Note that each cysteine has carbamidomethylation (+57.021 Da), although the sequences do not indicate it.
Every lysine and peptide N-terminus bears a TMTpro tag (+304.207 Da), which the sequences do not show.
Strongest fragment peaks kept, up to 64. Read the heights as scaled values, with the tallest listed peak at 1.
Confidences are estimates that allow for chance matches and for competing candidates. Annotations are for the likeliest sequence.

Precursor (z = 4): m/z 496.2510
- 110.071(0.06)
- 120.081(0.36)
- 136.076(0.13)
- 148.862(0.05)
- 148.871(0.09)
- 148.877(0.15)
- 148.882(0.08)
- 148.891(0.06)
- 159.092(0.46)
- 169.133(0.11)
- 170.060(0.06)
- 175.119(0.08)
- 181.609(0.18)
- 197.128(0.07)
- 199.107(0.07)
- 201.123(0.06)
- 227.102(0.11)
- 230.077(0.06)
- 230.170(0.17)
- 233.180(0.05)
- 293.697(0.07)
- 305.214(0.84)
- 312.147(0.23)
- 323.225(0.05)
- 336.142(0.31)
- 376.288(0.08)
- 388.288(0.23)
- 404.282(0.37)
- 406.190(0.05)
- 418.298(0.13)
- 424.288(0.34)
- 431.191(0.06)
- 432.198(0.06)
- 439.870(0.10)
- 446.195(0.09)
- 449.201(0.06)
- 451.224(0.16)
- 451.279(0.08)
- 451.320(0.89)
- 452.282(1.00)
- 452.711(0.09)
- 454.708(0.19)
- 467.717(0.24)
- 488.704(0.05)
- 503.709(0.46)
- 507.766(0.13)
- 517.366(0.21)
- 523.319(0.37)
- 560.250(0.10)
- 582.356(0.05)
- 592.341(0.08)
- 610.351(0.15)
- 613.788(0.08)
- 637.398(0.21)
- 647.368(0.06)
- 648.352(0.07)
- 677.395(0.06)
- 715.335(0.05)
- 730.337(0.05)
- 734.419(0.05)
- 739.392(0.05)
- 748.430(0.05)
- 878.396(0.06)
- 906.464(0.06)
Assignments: nothing assigned
Possible identities: unassigned
Neutral mass: 1980.975 Da

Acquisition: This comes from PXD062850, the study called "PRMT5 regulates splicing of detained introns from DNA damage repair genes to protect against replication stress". Sample organism: Homo sapiens. The sample: material: Merkel cell carcinoma cells. Enzyme: trypsin. Which instrument and fragmentation? Orbitrap Eclipse and HCD.